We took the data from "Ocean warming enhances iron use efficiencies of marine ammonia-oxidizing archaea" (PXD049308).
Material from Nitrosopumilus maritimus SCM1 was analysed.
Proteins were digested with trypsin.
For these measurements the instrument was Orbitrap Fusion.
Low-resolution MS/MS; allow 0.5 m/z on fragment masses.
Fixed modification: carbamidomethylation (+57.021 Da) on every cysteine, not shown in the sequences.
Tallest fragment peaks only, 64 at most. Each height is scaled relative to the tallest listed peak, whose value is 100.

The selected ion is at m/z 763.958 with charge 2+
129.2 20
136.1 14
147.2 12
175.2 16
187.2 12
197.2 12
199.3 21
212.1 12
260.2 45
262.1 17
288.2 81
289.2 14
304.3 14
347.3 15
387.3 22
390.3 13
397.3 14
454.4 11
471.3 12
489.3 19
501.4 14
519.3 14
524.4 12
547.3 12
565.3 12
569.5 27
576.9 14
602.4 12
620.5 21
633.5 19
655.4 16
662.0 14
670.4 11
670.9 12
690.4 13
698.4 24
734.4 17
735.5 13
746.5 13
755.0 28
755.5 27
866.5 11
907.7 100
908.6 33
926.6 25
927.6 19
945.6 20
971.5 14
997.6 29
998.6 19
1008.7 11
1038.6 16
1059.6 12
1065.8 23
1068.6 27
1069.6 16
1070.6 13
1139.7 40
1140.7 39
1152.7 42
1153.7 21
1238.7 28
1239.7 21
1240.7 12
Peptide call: FGGLSGTPIKPIALR, probability 0.99
Chemical formula: C71H119N19O18
Backbone bonds with an ion: 9 of 14
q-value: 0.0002
Source protein: Dihydroorotate dehydrogenase (pyrD, A9A3M4)
Position in protein: 210-224
Measured neutral mass: 1525.901 Da
Assignments: 175.2 (y1), 187.2 (b2-H2O), 262.1 (b3), 288.2 (y2), 347.3 (a4), 454.4 (y4-H2O or y8++), 501.4 (b6-H2O), 519.3 (b6), 569.5 (y5), 576.9 (y11++), 602.4 (b7-H2O), 620.5 (b7), 633.5 (y12++), 662.0 (y13++), 755.0 (precursor-H2O++), 907.7 (y8), 908.6 (y8 isotope), 1008.7 (y9), 1038.6 (b11-NH3), 1065.8 (y10), 1152.7 (y11), 1153.7 (y11 isotope)